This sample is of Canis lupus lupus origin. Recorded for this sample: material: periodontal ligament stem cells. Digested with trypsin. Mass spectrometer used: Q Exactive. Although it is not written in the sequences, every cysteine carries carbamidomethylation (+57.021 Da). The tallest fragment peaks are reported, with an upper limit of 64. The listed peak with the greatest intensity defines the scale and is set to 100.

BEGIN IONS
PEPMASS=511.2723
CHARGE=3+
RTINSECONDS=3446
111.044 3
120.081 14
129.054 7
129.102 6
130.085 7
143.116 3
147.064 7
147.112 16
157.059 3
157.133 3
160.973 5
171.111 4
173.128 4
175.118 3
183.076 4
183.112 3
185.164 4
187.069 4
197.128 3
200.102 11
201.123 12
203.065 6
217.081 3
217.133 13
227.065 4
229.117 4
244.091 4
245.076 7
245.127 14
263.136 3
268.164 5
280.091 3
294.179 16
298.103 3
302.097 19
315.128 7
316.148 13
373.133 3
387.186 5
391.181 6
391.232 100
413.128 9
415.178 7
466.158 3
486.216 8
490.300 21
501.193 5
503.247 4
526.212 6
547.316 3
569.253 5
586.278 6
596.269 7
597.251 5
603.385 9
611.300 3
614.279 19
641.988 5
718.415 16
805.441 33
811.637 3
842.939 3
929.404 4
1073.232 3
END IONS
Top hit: AQDEGLLSDIVPFK
P(correct): 99%
Modifications: none | Monoisotopic mass: 1530.7930 Da | Measured neutral mass: 1530.795 Da | Residues the ladder does not order: A1-Q2, E4-G5
What each peak is:
imm(F)	120.081
y1-H2O+	129.102
y1-NH3+	130.085
int. GL-CO	143.116
y1+	147.112
int. GL	171.111
int. LS-CO	173.128
b2-NH3+	183.076
int. LS-H2O	183.112
int. EG	187.069
int. VP	197.128
b2+	200.102
int. LS	201.123
int. SD	203.065
int. DE-CO	217.081
int. PF-CO	217.133
int. DE-H2O	227.065
int. DI	229.117
int. QD	244.091
int. DE	245.076
int. PF	245.127
y2+	294.179
b3-NH3+	298.103
int. DEG	302.097
b3+	315.128
int. LSD	316.148
int. QDE	373.133
y3+	391.232
int. DEGL	415.178
y4+	490.300
b5+	501.193
a6+	586.278
b6-H2O+	596.269
b6-NH3+	597.251
y5+	603.385
b6+	614.279
y6+	718.415
y7+	805.441